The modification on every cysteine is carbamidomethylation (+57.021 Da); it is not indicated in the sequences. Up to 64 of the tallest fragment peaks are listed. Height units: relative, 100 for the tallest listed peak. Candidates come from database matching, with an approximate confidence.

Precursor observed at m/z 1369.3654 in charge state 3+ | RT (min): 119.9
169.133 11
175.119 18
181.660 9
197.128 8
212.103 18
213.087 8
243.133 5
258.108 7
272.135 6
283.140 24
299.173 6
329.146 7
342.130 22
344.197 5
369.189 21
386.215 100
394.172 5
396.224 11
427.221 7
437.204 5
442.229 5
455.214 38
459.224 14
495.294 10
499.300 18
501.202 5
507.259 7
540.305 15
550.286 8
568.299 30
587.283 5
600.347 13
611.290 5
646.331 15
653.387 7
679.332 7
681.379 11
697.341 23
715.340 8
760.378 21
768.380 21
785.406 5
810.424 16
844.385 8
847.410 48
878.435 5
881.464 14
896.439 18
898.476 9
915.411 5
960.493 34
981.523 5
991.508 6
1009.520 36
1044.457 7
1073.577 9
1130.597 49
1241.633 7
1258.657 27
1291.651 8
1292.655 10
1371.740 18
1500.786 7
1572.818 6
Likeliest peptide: LPDELLEAQPNAIVSTPVFDGAQEAELQGLLSCTLPNR
How sure: secure, 99%
Modifications: only the fixed ones | Formula: C179H289N47O61S | Calculated mass: 4105.0678 Da | Share of listed intensity explained: 86% | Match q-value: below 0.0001 | Species: Mycobacterium tuberculosis
Peak annotations:
169.133 11 int(PV-CO)
175.119 18 y1
181.660 9 n/a
197.128 8 int(PV)
212.103 18 int(PN)
213.087 8 int(PD)
243.133 5 int(EL)
258.108 7 int(QE)
272.135 6 y2-NH3
283.140 24 int(PNA)
299.173 6 int(NAI)
329.146 7 int(EAQ)
342.130 22 int(PDE)
344.197 5 int(PVF)
369.189 21 y3-NH3
386.215 100 y3
394.172 5 n/a
396.224 11 int(PNAI)
427.221 7 a4
437.204 5 b4-H2O
442.229 5 int(LEAQ)
455.214 38 b4
459.224 14 int(PVFD)
495.294 10 int(PNAIV)
499.300 18 y4
501.202 5 n/a
507.259 7 n/a
540.305 15 a5
550.286 8 b5-H2O
568.299 30 b5
587.283 5 int(PVFDGA)
600.347 13 y5
611.290 5 n/a
646.331 15 n/a
653.387 7 a6
679.332 7 n/a
681.379 11 b6
697.341 23 int(PDELLE)
715.340 8 n/a
760.378 21 y6
768.380 21 n/a
785.406 5 n/a
810.424 16 b7
844.385 8 n/a
847.410 48 y7
878.435 5 n/a
881.464 14 b8
896.439 18 n/a
898.476 9 n/a
915.411 5 n/a
960.493 34 y8
981.523 5 a9
991.508 6 b9-H2O
1009.520 36 b9
1044.457 7 n/a
1073.577 9 y9
1130.597 49 y10
1241.633 7 y11-NH3
1258.657 27 y11
1291.651 8 b12
1292.655 10 b12 iso1
1371.740 18 y12
1500.786 7 y13
1572.818 6 b15-H2O

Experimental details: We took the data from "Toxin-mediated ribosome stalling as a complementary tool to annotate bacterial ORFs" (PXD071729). The biological material was derived from Mycobacterium tuberculosis H37Rv. The proteins underwent trypsin digestion. Instrument | Orbitrap Eclipse.